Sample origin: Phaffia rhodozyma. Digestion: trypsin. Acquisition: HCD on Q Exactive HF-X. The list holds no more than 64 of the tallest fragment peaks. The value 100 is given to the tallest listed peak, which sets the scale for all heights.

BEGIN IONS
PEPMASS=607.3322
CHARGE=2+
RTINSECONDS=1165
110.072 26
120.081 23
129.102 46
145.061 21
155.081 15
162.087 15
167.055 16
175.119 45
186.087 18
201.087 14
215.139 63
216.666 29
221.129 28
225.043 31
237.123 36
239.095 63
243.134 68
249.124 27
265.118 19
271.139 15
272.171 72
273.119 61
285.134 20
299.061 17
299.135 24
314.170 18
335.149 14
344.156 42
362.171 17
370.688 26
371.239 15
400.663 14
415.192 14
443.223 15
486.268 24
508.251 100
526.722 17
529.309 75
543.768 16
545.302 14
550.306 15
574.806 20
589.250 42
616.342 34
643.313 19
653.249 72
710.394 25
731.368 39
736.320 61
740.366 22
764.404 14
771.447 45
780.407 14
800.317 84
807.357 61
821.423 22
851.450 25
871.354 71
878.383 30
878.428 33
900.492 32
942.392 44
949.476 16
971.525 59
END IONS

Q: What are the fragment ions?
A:
y1 +R 175.119
y2 +P 272.171
y3 +V 371.239
y5 +GT 529.309
y6 +K(gg) 771.447
y7 +E 900.492
y8 +A 971.525
y8 2+ 486.268
b2 +LE 243.134
b3 +A 314.170
a2 215.139
int. AEK(gg) 443.223

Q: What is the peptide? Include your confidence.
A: LEAEK(gg)GTVPR
Match confidence: confident
Likely co-fragmented peptide: SGQAAFGNM(ox)C(cam)R [z=2] - b2 145.061, b3 273.119, y2 335.149, b4 344.156, b5 415.192, y5 653.249, y6 800.317, y7 871.354, y8 942.392